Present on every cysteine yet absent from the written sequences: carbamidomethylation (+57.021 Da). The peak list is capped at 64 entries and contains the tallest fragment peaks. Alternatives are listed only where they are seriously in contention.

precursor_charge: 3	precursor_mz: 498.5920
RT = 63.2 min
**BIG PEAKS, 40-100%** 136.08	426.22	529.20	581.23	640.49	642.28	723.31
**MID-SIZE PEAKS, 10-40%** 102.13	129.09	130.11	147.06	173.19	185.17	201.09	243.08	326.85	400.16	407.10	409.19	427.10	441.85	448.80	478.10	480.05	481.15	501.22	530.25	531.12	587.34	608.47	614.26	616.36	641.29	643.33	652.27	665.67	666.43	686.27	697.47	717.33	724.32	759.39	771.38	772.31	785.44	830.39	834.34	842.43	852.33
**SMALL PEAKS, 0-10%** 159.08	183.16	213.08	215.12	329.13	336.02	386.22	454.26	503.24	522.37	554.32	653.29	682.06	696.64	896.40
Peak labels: 529.20 -> b5; 136.08 -> immonium Y; 642.28 -> b6; 581.23 -> y5; 723.31 -> y7; 652.27 -> y6; 771.38 -> b7; 530.25 -> b5 M+1; 129.09 -> a1 or y1-H2O; 724.32 -> y7 M+1; 147.06 -> y1; 852.33 -> y8; 409.19 -> y3; 772.31 -> b7 M+1; 400.16 -> b4; 501.22 -> a5; 643.33 -> b6 M+1; 842.43 -> b8; 386.22 -> b7 2+; 653.29 -> y6 M+1; 329.13 -> b3
Likeliest peptide: RTAAELEAAGDYVK, probability 99%
PTMs: none; Formula: C64H104N18O23; Monoisotopic mass: 1492.7522 Da; Explained intensity: 49%; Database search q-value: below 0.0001; Protein: SH2 domain-containing protein 3C (Sh2d3c, Q9QZS8); Protein's organism: Mus musculus; Precursor neutral mass: 1492.754 Da; Residues the ladder does not order: R1-A3, G10-D11, Y12-V13

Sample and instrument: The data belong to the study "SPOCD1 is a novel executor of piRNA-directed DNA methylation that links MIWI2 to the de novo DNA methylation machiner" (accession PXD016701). Organism(s): Mus musculus. Sample conditions: material: foetal testis; time: embryonic day 16.5; genotype: Spocd1 HA-tagged (Spocd1HA/+); treatment: benzonase; extract: anti-HA immunoprecipitation. Protease: trypsin. Acquired on Orbitrap Fusion Lumos with HCD. Low-resolution MS/MS; allow 0.5 m/z on fragment masses.